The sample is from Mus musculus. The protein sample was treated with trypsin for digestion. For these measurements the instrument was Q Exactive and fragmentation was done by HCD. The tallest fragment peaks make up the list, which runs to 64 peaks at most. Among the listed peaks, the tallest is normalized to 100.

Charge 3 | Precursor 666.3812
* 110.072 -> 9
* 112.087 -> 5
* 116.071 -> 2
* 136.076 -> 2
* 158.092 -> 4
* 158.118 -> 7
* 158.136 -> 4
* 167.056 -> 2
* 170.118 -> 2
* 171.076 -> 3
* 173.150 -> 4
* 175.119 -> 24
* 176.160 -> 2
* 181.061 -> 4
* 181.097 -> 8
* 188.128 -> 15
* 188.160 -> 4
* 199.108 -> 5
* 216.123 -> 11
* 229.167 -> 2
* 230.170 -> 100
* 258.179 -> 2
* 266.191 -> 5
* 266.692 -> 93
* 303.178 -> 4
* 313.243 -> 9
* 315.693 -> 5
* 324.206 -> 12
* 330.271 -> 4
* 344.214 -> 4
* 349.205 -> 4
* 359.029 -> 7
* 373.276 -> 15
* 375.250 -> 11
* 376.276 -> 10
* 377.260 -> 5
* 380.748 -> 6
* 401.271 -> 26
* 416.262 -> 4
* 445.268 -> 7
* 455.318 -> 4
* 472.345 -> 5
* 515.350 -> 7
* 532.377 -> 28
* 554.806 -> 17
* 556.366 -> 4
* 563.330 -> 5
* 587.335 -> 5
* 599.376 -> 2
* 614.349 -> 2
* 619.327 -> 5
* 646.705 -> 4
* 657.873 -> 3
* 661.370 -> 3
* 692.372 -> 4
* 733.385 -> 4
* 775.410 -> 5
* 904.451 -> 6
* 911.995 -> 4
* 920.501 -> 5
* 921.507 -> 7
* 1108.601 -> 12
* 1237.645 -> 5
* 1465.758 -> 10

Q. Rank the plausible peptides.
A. [TMT6plex]-NK[TMT6plex]YEDEIN[Deamidated]K[TMT6plex]R
Confidence: 99%

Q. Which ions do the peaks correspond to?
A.
| m/z | ion |
|---|---|
| 112.087 | R-NH3 immonium |
| 136.076 | Y immonium |
| 158.092 | y1-NH3 |
| 175.119 | y1 |
| 230.170 | intact tag |
| 258.179 | y2-NH3++ |
| 266.692 | y2++ |
| 315.693 | y3-NH3++ |
| 324.206 | y3++ |
| 344.214 | b1 |
| 380.748 | y4++ |
| 445.268 | y5++ |
| 515.350 | y2-NH3 |
| 532.377 | y2 |
| 554.806 | b5++ |
| 619.327 | b6++ |
| 733.385 | b8++ |
| 1108.601 | b5 |
| 1237.645 | b6 |
| 1465.758 | b8 |

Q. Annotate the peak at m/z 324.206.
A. What appears at m/z 324.206 is y3++, namely the last 3 residues (NKR), charge 2+.

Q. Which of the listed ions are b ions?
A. b1, b5, b6 and b8.

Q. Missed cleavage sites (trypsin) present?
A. Missed cleavages: 2; C-terminal to K2 and K9.